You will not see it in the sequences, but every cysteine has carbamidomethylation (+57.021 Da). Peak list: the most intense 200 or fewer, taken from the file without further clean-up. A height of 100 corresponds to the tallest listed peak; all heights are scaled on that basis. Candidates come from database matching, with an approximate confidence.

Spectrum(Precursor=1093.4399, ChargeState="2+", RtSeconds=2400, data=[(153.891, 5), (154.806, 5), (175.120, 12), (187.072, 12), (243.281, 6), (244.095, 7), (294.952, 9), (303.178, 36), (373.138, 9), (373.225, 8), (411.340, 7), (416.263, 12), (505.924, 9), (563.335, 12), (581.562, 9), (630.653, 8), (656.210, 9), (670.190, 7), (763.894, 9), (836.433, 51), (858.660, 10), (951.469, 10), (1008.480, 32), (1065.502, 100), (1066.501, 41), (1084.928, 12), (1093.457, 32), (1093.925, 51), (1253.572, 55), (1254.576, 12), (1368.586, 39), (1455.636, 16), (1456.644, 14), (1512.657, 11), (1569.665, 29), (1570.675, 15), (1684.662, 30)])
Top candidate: EGGEEDGGSDGMGGDGSEFLQR (99%)
Elemental formula: C85H128N26O40S
Calculated mass: 2184.8502 Da
Precursor error: +6.9 ppm
Matched intensity: 73%
Backbone bonds with an ion: 16 of 21
Organism: Homo sapiens
Observed mass: 2184.865 Da
Stretches of unproven order: E1-G2, E5-D6, G11-M12, G16-E18
Identified fragments:
- 175.120: y1+
- 187.072: b2+
- 244.095: b3+
- 303.178: y2+
- 373.138: b4+
- 416.263: y3+
- 563.335: y4+
- 656.210: b7-H2O+
- 836.433: y7+
- 951.469: y8+
- 1008.480: y9+
- 1065.502: y10+
- 1066.501: y10+ 13C
- 1084.928: precursor-NH3++
- 1253.572: y12+
- 1254.576: y12+ 13C
- 1368.586: y13+
- 1455.636: y14+
- 1456.644: y14+ 13C
- 1512.657: y15+
- 1569.665: y16+
- 1570.675: y16+ 13C

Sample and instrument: Sample source (organism): Homo sapiens. The fragmentation method was HCD.